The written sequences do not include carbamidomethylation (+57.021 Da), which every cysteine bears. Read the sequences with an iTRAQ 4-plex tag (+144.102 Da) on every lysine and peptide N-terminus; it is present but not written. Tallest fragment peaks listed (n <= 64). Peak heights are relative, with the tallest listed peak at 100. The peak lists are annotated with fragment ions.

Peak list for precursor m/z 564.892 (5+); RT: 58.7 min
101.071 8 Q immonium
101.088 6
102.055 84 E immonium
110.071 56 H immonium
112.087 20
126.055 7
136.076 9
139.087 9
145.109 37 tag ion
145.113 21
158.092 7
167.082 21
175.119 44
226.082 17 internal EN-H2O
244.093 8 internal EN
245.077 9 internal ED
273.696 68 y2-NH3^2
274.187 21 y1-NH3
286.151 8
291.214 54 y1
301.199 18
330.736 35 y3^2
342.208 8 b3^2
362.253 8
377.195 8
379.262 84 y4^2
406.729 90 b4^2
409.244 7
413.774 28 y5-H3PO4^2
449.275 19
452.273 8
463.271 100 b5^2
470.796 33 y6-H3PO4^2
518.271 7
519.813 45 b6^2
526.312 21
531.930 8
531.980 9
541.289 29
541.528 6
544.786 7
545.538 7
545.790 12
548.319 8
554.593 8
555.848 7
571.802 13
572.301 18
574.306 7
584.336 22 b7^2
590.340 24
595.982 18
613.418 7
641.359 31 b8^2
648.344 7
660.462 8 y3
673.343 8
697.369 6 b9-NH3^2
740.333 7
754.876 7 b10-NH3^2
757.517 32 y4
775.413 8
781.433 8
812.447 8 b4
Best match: HKEELLENEDEQNS(ph)PPKK, probability 99%
Modifications: phosphorylation on S14
Molecular formula: C107[13C]12H195N30[15N]4O42P
Explained intensity: 66%
Protein: Sister chromatid cohesion protein PDS5 homolog B (Pds5b, Q4VA53)
Position in protein: 1268-1285
Species: Mus musculus

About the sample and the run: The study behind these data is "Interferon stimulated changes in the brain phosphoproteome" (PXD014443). The sample was prepared from Mus musculus. The sample: material: primary astrocytes; extract: singly phosphorylated peptides; fraction: 2. Protease: trypsin. MS/MS acquired on Q Exactive.